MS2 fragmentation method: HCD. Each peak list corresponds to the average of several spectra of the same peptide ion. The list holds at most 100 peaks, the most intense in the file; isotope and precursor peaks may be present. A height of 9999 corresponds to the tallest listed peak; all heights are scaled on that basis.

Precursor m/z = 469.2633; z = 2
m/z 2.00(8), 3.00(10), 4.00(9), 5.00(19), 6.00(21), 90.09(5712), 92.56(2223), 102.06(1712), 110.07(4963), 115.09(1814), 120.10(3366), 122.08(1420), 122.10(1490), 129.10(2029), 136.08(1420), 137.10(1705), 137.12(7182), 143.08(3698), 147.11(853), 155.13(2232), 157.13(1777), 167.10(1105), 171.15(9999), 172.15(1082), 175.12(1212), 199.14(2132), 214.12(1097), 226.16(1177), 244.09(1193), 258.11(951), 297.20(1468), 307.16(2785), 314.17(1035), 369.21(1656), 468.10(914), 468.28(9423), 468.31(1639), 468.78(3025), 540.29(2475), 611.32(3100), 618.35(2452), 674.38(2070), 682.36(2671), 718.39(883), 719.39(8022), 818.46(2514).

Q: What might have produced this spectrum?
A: AALAAGGEAAK(+8) 99%

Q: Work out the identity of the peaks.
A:
  155.13 y1
  226.16 y2
  297.20 y3
  540.29 y6
  611.32 y7
  682.36 y8
  143.08 b2
  137.12 y1-H2O
  115.09 a2
  102.06 imm(E)

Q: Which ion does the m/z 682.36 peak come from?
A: At m/z 682.36: y8, corresponding to the last 8 residues (AAGGEAAK), charge 1+.

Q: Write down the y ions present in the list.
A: y1, y2, y3, y6, y7 and y8.